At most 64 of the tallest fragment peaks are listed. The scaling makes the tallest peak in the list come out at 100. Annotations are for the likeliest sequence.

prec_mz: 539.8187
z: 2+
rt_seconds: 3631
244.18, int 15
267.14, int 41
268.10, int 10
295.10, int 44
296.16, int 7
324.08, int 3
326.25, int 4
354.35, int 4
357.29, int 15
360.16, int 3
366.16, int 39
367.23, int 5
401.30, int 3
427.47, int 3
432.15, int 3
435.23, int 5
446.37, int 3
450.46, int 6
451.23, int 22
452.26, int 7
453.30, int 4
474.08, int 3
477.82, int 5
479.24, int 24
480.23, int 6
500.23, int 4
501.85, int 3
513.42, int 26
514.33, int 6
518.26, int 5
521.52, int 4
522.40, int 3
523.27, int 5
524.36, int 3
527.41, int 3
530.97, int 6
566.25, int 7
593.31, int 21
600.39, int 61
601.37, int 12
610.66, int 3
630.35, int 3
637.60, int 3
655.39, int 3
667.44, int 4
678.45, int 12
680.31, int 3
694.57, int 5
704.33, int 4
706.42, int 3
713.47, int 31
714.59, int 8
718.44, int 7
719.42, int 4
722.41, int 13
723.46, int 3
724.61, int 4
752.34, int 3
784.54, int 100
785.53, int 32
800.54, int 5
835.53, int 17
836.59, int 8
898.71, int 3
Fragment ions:
* 244.18 = y2
* 357.29 = y3
* 513.42 = y5
* 600.39 = y6
* 713.47 = y7
* 784.54 = y8
* 295.10 = b2
* 366.16 = b3
* 479.24 = b4
* 566.25 = b5
* 722.41 = b7
* 835.53 = b8
* 704.33 = b7-H2O
* 267.14 = a2
* 451.23 = a4
* 367.23 = b3 M+1
* 480.23 = b4 M+1
* 514.33 = y5 M+1
* 601.37 = y6 M+1
* 714.59 = y7 M+1
* 723.46 = b7 M+1
* 785.53 = y8 M+1
* 836.59 = b8 M+1
Sequence: FFAISGVLPK
Assignment confidence: near certain
PTMs: none | Formula: C54H83N11O12 | Calculated mass: 1077.6223 Da | Share of listed intensity explained: 74% | Bonds covered: 6 of 9 | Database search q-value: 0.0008 | Precursor neutral mass: 1077.623 Da | Termini: one end was not made by the enzyme | Residues whose order the peaks leave open: G6-V7, P9-K10

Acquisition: Species sampled: Cutibacterium granulosum DSM 20700. The peptides result from digestion with trypsin. Mass spectrometer Orbitrap Fusion Lumos, fragmentation CID. Expect fragment mass errors of up to 0.5 m/z.